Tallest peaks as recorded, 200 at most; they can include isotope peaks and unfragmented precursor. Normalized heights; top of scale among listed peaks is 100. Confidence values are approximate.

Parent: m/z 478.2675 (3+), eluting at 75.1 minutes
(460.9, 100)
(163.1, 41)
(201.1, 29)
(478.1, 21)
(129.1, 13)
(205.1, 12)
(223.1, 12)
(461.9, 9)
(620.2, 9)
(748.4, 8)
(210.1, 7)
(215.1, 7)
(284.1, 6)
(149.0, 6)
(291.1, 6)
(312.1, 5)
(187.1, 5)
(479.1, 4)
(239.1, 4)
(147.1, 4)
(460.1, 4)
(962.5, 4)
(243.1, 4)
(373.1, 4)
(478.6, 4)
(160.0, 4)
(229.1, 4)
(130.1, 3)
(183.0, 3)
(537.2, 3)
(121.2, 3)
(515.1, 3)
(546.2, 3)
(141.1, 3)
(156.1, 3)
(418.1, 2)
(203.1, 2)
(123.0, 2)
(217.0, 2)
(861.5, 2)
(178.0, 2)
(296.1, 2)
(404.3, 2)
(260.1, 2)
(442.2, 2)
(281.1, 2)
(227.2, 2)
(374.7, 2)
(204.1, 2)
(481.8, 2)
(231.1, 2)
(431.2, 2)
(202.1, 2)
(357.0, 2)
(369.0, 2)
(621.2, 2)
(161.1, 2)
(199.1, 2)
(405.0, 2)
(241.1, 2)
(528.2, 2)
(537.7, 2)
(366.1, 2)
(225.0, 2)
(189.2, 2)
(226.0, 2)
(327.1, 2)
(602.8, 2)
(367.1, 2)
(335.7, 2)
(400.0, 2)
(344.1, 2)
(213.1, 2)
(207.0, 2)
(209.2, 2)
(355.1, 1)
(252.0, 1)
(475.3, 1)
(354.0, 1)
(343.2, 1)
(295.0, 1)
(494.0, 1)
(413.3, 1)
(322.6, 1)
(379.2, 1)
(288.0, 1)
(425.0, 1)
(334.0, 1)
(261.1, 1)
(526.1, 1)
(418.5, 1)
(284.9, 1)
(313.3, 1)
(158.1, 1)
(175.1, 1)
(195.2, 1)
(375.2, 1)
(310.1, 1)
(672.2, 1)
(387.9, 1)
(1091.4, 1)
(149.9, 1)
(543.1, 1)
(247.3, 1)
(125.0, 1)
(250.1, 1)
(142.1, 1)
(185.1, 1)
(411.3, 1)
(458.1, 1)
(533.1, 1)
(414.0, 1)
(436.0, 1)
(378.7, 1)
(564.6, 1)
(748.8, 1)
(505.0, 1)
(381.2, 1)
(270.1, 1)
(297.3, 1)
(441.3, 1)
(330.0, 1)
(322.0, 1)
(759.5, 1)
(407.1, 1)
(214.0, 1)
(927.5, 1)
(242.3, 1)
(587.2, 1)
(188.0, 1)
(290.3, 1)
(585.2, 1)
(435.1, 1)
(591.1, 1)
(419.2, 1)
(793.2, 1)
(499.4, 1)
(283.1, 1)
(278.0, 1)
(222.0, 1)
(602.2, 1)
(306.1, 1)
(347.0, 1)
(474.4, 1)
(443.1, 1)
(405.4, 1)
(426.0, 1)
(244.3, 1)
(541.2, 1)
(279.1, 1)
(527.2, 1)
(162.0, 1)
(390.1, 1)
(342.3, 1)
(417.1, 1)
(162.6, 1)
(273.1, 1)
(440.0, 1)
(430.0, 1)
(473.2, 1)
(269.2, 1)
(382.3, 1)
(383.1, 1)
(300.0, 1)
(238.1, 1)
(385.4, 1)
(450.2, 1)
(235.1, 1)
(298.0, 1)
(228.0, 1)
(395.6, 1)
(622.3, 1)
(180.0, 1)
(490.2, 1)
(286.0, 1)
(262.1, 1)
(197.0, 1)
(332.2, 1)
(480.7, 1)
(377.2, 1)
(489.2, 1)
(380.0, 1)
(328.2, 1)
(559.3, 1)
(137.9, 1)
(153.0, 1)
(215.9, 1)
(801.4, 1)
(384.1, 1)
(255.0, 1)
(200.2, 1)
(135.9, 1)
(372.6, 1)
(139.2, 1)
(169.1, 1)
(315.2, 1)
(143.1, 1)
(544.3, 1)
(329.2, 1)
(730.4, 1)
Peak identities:
  147.1 y1 +K
  291.1 y3 +SG
  404.3 y4 +L
  620.2 y6 +SE
  748.4 y7 +K
  374.7 y7²⁺
  861.5 y8 +L
  962.5 y9 +T
  546.2 y10²⁺ +E
  229.1 b2 +DL
  129.1 y1-H2O
  187.1 y2-NH3
  201.1 a2
  621.2 y6 iso1
Proposed sequence: DLIETLKSELSGK
How sure: near certain
Monoisotopic mass: 1431.7821 Da
Measured neutral mass: 1431.781 Da

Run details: Proteolytic enzyme: trypsin. For these spectra the fragmentation method was HCD. Expect fragment mass errors of up to 0.5 m/z.